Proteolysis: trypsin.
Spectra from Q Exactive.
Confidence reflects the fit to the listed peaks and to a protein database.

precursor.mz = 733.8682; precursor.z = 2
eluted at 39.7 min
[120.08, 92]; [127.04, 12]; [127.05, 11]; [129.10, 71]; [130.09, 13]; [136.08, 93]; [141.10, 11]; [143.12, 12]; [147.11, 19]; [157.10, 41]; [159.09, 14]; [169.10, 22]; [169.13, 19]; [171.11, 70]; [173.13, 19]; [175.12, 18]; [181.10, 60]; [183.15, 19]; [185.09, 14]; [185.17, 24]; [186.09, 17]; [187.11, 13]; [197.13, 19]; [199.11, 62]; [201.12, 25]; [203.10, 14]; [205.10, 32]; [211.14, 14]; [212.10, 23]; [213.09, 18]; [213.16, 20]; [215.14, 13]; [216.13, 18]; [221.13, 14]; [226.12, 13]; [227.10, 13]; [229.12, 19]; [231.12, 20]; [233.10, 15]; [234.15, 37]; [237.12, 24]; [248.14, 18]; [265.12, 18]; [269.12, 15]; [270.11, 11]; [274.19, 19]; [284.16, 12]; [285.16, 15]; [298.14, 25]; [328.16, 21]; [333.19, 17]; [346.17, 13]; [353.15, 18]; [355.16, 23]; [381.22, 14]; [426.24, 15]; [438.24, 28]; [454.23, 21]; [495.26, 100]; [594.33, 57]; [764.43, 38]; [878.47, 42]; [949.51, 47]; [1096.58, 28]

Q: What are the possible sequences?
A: GDPTFANGLVGGFSK [99%]

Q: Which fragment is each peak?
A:
* 120.08 = F immonium
* 129.10 = y1-H2O
* 130.09 = y1-NH3
* 147.11 = y1
* 216.13 = y2-H2O
* 234.15 = y2
* 270.11 = b3
* 285.16 = int(NGL)
* 346.17 = int(PTF)
* 353.15 = b4-H2O
* 381.22 = y3
* 438.24 = y4
* 495.26 = y5
* 594.33 = y6
* 764.43 = y8
* 878.47 = y9
* 949.51 = y10
* 1096.58 = y11

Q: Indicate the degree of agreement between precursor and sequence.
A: Using the theoretical m/z of 733.8673, one obtains an error of +1.2 ppm.

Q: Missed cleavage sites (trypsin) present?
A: Count: 0.